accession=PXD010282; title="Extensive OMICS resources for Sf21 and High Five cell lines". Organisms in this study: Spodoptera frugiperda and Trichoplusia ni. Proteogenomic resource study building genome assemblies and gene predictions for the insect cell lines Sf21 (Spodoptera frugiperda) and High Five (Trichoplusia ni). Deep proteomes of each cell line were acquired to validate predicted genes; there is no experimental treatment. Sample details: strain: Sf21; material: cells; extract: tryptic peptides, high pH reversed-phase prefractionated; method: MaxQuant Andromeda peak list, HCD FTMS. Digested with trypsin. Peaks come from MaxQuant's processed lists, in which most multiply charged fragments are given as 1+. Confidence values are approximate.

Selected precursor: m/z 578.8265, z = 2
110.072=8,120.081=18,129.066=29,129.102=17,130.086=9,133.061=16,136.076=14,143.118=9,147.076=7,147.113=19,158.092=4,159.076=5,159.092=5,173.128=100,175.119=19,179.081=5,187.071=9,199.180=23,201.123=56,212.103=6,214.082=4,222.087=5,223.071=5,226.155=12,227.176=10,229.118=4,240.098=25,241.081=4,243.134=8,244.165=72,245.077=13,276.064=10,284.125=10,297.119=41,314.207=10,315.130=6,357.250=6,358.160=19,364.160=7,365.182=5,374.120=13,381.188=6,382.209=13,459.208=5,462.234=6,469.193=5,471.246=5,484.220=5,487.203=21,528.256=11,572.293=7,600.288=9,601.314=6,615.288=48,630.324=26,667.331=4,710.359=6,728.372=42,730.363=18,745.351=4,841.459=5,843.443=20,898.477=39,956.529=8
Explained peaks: F immonium = 120.081, y1-H2O = 129.102, y1-NH3 = 130.086, Y immonium = 136.076, y1 = 147.113, a2 = 173.128, b2 = 201.123, b3 = 314.207, y5 = 730.363, y6 = 843.443, y7 = 956.529
Top hit: SLILC(cam)IYFK - favoured